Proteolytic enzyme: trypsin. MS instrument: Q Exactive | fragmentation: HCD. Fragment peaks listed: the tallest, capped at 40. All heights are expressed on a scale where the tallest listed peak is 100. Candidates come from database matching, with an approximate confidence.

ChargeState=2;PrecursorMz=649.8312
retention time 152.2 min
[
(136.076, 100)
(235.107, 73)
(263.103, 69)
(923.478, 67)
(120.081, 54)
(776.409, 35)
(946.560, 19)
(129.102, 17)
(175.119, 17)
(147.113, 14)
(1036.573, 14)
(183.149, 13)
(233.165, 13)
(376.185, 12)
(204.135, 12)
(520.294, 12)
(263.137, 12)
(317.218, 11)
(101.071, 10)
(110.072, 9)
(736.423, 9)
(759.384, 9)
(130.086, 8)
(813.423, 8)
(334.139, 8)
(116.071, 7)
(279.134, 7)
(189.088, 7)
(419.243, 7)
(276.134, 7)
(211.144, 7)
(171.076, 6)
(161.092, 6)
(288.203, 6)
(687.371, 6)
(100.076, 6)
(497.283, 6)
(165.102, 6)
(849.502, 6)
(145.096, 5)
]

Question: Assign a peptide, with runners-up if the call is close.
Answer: DFIFQQTMLR
Confidence: very high, 99%

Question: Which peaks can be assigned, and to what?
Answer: 101.071 imm Q, 120.081 imm F, 175.119 y1, 235.107 a2, 263.103 b2, 276.134 int(FQ), 288.203 y2, 376.185 b3, 419.243 y3, 520.294 y4, 759.384 y6-NH3, 776.409 y6, 923.478 y7